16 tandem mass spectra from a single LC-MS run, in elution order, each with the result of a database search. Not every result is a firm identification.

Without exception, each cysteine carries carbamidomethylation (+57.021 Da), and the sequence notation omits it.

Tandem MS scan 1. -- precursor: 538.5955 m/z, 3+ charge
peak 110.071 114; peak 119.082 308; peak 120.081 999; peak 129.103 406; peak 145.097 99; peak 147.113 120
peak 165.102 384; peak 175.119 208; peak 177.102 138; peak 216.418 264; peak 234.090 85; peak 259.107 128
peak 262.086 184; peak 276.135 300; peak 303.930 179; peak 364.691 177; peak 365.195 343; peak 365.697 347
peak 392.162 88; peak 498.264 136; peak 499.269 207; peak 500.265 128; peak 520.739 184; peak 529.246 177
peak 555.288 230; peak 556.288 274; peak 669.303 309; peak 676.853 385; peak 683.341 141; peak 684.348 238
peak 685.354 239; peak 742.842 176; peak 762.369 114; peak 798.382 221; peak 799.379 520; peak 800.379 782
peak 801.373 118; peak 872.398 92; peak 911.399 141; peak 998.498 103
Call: TCPEKHVAVEGVCK
Reliability: 90%
Mods: only the fixed ones
Residues the ladder does not order: T1-C2, P3-K5, H6-V7, A8-C13
Fragment matches: y1 at 147.113; y7 at 762.369; y9 at 998.498; y12++ at 676.853; b2 at 262.086; y1-H2O at 129.103; y10-NH3++ at 555.288; a2 at 234.090; immonium H at 110.071

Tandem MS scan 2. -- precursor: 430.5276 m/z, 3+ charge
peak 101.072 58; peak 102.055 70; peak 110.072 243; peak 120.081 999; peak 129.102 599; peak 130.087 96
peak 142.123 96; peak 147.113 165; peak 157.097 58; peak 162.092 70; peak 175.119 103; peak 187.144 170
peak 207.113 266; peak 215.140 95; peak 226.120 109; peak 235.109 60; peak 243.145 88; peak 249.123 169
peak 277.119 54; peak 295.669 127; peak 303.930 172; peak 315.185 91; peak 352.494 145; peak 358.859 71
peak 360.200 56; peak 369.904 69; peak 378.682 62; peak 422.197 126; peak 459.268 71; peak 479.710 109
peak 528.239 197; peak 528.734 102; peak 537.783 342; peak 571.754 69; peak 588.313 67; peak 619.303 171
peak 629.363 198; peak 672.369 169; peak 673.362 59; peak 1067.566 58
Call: FSPDSHCVANR
Reliability: 99%
Mods: only the fixed ones
Residues the ladder does not order: A9-N10
Fragment matches: y1 at 175.119; y3 at 360.200; y4 at 459.268; y5 at 619.303; y6++ at 378.682; y7++ at 422.197; y8++ at 479.710; y9++ at 528.239; y9+++ at 352.494; y10++ at 571.754; b2 at 235.109; a2 at 207.113; immonium H at 110.072; immonium F at 120.081

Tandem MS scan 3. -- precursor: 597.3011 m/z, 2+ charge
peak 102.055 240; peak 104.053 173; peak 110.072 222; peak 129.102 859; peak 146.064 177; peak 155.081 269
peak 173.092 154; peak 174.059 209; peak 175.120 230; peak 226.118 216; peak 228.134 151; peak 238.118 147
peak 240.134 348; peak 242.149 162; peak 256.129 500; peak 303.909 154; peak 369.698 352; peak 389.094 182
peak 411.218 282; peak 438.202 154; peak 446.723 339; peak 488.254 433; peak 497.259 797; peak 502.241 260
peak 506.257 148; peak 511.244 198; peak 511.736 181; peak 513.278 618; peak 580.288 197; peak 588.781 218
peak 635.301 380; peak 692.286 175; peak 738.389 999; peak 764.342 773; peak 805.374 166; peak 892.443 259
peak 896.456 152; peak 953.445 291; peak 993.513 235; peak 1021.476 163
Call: EAPGTPQPPGSR
Reliability: 90%
Mods: none
Residues the ladder does not order: E1-A2, G4-T5, P6-Q7, P8-S11
Fragment matches: y1 at 175.120; y5 at 513.278; y7 at 738.389; y7++ at 369.698; y9 at 896.456; y10 at 993.513; y10++ at 497.259; y8-H2O++ at 411.218; y10-H2O++ at 488.254; b5-H2O at 438.202; a1 at 102.055; a2 at 173.092; parent-NH3++ at 588.781; APG internal at 226.118; PGT-H2O internal at 238.118; PGT internal at 256.129

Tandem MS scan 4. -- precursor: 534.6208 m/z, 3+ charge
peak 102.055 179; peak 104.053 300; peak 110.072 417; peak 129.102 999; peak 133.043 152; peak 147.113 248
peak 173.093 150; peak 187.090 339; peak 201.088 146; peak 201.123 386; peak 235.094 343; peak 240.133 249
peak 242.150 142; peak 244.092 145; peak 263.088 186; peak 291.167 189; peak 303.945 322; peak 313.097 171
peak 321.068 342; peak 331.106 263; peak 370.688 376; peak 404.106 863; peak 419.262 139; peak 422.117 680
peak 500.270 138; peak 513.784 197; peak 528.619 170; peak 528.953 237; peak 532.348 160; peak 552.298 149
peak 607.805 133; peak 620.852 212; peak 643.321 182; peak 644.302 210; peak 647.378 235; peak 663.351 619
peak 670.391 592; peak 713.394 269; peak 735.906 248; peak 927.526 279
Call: EKLQAANAEDIKSGK
Reliability: 90%
Mods: none
Residues the ladder does not order: E1-Q4, A5-E9, S13-G14
Fragment matches: y1 at 147.113; y3 at 291.167; y4 at 419.262; y5 at 532.348; y6 at 647.378; y11++ at 552.298; y1-H2O at 129.102; y12-NH3++ at 607.805; b2-H2O at 240.133; a1 at 102.055; parent-H2O+++ at 528.619; parent-NH3+++ at 528.953

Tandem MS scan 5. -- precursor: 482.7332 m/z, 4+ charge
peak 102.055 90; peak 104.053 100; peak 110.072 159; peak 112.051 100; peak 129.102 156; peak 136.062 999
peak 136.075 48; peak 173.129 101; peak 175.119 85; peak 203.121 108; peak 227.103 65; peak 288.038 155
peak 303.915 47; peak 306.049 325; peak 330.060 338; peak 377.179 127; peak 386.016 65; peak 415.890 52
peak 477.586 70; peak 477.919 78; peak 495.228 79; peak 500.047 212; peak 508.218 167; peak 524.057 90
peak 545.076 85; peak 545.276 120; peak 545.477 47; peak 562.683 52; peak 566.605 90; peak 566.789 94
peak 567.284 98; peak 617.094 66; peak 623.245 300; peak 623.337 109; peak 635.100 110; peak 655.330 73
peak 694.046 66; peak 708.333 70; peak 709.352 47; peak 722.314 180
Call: MVSQSHAVVPEGADKGCR
Reliability: 60%
Fragment matches: y1 at 175.119; y9++ at 495.228; y16+++ at 566.605; a2 at 203.121; immonium E at 102.055; immonium M at 104.053; immonium H at 110.072
Probable co-eluting peptide: EKNQPEVDMSDR [z=3] - y3 at 377.179; y4 at 508.218; y5 at 623.245; y6 at 722.314

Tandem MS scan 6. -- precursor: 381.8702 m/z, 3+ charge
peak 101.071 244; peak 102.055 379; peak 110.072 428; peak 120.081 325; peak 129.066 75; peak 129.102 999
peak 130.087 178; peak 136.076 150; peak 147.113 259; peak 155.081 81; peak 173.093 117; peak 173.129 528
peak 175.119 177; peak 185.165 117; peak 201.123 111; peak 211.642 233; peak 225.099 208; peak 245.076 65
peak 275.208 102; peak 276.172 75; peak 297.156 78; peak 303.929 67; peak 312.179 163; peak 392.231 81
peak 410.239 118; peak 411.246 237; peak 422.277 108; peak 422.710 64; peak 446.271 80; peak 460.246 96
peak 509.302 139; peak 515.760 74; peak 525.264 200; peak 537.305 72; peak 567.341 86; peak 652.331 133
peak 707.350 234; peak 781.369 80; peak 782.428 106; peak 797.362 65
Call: IVSHPYWNK
Reliability: 99%
Mods: none
Residues the ladder does not order: V2-S3, P5-N8
Fragment matches: y1 at 147.113; y5 at 707.350; y6++ at 422.710; y8++ at 515.760; y1-H2O at 129.102; y1-NH3 at 130.087; a2 at 185.165; immonium H at 110.072; immonium Y at 136.076
Probable co-eluting peptide: QGKLDEAEDDFKK [z=4] - y2 at 275.208; y3 at 422.277; y4 at 537.305; y5 at 652.331; y6 at 781.369

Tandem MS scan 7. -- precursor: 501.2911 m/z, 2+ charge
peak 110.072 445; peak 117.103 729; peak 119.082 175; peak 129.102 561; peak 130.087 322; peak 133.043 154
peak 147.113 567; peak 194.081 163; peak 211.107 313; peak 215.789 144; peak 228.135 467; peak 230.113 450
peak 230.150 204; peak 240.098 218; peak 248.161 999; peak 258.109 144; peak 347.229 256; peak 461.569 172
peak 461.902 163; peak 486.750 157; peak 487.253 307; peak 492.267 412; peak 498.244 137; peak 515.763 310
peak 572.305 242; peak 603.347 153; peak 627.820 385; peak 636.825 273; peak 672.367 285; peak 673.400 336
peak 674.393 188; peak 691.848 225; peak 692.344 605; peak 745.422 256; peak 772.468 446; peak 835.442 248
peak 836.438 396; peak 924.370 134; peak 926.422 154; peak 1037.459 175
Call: TQVSAIVQR
Reliability: 75%
Fragment matches: y6 at 673.400; y7 at 772.468; b2 at 230.113; b5 at 487.253

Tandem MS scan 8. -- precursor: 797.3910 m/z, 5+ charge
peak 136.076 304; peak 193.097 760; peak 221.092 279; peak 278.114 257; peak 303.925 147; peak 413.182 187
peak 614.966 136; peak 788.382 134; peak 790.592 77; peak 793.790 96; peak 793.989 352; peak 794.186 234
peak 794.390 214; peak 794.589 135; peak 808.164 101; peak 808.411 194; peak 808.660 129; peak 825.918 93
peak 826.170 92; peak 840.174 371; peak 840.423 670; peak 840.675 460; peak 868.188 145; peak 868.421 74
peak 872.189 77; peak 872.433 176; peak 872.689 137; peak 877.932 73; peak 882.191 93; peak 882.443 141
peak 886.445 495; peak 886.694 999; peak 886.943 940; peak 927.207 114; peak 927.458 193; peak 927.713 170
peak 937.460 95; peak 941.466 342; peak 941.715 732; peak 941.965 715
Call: GYGYGQGAGTLSTDKGESLGIKHEEAPGHRPTTNPNASK
Reliability: 60%
Fragment matches: y17+++ at 614.966; b2 at 221.092; b3 at 278.114; a2 at 193.097; parent-H2O^5 at 793.790; parent-NH3^5 at 793.989; immonium Y at 136.076; parent-NH3^5 iso1 at 794.186; parent-NH3^5 iso2 at 794.390; parent-NH3^5 iso3 at 794.589

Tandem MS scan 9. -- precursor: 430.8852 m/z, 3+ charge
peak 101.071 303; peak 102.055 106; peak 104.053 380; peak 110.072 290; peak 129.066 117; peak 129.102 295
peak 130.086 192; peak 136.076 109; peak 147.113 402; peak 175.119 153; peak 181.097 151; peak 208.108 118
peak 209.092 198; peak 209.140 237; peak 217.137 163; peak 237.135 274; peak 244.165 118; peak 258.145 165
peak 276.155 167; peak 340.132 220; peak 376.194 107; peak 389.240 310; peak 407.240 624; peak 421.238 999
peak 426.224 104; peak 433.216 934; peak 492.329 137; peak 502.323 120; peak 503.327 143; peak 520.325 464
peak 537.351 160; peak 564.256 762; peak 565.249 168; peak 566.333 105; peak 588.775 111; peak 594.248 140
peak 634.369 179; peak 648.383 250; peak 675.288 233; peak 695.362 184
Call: GRLQLEACGMR
Reliability: 60%
Fragment matches: y1 at 175.119; y5 at 594.248; immonium Q at 101.071; immonium E at 102.055; immonium M at 104.053

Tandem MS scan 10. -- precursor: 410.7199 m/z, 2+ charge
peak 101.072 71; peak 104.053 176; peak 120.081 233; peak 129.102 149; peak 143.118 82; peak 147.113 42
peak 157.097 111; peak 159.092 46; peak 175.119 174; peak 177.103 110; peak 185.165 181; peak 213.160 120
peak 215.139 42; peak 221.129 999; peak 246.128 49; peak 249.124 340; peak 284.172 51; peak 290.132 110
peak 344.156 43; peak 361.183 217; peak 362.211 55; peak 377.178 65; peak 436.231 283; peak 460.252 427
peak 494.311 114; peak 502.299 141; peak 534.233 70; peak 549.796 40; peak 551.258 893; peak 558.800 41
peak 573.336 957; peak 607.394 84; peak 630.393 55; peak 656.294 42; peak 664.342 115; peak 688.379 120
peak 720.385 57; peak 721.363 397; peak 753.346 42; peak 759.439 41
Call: KAGEM(+15.99)LR
Reliability: 55%
Fragment matches: y1 at 175.119; immonium M at 104.053

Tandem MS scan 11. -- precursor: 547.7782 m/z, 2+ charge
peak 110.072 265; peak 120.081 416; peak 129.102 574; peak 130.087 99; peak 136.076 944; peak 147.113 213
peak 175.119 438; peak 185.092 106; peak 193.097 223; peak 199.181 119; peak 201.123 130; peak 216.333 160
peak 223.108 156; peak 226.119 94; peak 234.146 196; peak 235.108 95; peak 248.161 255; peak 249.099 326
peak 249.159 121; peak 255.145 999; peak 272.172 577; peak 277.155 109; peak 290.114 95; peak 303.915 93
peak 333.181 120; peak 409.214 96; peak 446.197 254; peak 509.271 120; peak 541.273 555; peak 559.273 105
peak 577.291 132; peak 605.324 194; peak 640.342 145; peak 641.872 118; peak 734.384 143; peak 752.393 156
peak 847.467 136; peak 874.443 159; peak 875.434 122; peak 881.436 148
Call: VNEFTLESR
Reliability: 99%
Mods: none
Residues the ladder does not order: V1-N2, T5-S8
Fragment matches: y1 at 175.119; y5 at 605.324; y6 at 752.393; y7 at 881.436; y6-H2O at 734.384; immonium F at 120.081

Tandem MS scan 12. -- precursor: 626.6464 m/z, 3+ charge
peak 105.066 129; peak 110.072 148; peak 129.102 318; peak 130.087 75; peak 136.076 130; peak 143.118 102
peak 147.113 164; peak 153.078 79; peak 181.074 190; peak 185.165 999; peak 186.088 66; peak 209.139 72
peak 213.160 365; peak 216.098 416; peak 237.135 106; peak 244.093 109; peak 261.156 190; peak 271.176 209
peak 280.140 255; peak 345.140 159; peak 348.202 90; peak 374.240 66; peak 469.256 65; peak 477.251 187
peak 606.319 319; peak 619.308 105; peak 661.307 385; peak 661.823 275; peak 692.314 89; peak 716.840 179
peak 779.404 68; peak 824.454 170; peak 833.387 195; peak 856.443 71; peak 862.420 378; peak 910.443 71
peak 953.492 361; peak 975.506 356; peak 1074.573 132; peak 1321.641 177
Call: IVSQEPANSHMFYLNK
Reliability: 90%
Mods: none
Residues the ladder does not order: I1-V2, S3-E5, P6-Y13
Fragment matches: y1 at 147.113; y2 at 261.156; y3 at 374.240; y11 at 1321.641; y14++ at 833.387; b2 at 213.160; y1-H2O at 129.102; y1-NH3 at 130.087; y12-H2O++ at 716.840; a2 at 185.165; SQE internal at 345.140; immonium H at 110.072; immonium Y at 136.076

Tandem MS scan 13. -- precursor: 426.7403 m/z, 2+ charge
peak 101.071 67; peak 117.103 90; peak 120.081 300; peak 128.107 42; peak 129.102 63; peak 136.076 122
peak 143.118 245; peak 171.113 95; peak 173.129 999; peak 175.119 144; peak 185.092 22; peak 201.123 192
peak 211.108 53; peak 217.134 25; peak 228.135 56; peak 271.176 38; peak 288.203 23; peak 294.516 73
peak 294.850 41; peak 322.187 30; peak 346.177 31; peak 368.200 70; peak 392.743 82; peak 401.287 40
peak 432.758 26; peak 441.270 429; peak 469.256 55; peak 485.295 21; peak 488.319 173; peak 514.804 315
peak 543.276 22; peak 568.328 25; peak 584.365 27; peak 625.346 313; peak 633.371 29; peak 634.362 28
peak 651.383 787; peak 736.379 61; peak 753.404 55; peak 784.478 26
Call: VQGVFFR
Reliability: 99%
Mods: none
Residues the ladder does not order: none
Fragment matches: y1 at 175.119; y2 at 322.187; y3 at 469.256; y4 at 568.328; y5 at 625.346; y6 at 753.404; b2 at 228.135; y6-NH3 at 736.379; b2-NH3 at 211.108; immonium Q at 101.071; immonium F at 120.081

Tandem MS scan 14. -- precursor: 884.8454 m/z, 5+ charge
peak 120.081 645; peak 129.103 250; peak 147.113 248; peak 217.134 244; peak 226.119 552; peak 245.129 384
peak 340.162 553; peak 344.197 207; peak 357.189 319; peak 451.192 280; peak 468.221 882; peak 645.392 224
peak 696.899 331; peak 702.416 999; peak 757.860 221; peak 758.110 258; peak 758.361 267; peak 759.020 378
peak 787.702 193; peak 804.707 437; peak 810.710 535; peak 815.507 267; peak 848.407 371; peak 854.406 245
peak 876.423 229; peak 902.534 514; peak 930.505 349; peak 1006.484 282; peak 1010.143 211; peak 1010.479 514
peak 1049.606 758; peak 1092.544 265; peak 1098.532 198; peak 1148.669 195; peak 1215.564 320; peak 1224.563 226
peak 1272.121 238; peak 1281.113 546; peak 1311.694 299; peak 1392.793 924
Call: KGDVLHMHYTGKLEDGTEFDSSLPQNQPFVFSLGTGQVIK
Reliability: 90%
Mods: none
Residues the ladder does not order: K1-E18, F19-S21, P24-Q27, P28-F29, T35-I39
Fragment matches: y1 at 147.113; y6 at 645.392; y7 at 702.416; y8 at 815.507; y9 at 902.534; y10 at 1049.606; y11 at 1148.669; y13 at 1392.793; y13++ at 696.899; y17++ at 930.505; b18++ at 1006.484; b21+++ at 787.702; b22++ at 1224.563; b23++ at 1281.113; b23+++ at 854.406; b27+++ at 1010.143; y1-H2O at 129.103; b22-H2O++ at 1215.564; PF-CO internal at 217.134; PQ internal at 226.119; PF internal at 245.129; PQN internal at 340.162; PFV internal at 344.197; PQNQ internal at 468.221; immonium F at 120.081; b27+++ iso1 at 1010.479

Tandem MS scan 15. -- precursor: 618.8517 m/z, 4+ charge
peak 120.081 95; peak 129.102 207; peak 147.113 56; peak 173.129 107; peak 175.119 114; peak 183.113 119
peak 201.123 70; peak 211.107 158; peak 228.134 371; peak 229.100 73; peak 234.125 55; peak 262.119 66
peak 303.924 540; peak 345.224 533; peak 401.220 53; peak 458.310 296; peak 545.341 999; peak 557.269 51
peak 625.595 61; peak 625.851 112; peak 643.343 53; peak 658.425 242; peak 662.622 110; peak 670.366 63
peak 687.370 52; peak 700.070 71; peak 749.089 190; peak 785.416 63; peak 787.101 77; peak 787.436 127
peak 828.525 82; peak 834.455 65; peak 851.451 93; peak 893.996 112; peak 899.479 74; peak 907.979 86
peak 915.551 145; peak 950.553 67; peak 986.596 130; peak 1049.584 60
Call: LNFAQLKEEVDKAASGLLSIGLR
Reliability: 99%
Mods: none
Residues the ladder does not order: A4-L6, K7-A13, G21-L22
Fragment matches: y1 at 175.119; y3 at 345.224; y4 at 458.310; y5 at 545.341; y6 at 658.425; y8 at 828.525; y9 at 915.551; y10 at 986.596; y20++ at 1049.584; y20+++ at 700.070; y21+++ at 749.089; y22+++ at 787.101; b2 at 228.134; b6 at 687.370; b16++ at 851.451; b17++ at 907.979; b18+++ at 643.343; b2-NH3 at 211.107; b5-NH3 at 557.269; b6-NH3 at 670.366; b17-NH3++ at 899.479; LS-CO internal at 173.129; LS-H2O internal at 183.113; LS internal at 201.123; NF-CO internal at 234.125; NF internal at 262.119; immonium F at 120.081; y22+++ iso1 at 787.436

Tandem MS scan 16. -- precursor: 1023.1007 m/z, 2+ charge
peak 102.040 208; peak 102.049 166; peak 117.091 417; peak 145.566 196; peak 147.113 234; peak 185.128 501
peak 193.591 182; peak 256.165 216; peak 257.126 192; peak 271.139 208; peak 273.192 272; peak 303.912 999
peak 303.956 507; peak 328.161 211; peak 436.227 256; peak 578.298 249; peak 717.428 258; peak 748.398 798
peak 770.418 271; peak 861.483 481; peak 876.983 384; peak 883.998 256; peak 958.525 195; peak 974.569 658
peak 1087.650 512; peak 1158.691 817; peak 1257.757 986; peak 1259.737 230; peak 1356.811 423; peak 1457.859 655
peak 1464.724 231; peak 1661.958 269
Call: IAAQGFTVVAILLGLAASAMK
Reliability: 99%
Mods: none
Residues the ladder does not order: I1-A2, G5-F6, G14-L15, S18-M20
Fragment matches: y1 at 147.113; y4 at 436.227; y6 at 578.298; y8 at 748.398; y9 at 861.483; y10 at 974.569; y11 at 1087.650; y12 at 1158.691; y13 at 1257.757; y14 at 1356.811; y15 at 1457.859; y17 at 1661.958; b2 at 185.128; b3 at 256.165; b10 at 958.525; b8-H2O at 770.418; AQG internal at 257.126; AAQ internal at 271.139; AAQG internal at 328.161

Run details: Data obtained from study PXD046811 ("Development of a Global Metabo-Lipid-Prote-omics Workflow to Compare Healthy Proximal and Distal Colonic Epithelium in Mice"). The sample was taken from Mus musculus. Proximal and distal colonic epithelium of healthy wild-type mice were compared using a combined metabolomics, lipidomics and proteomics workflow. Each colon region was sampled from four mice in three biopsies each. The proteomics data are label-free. Sample conditions: genotype: wild type; health: healthy. Digestion: trypsin. The fragmentation method was HCD, and the measurements were made on Q Exactive HF-X.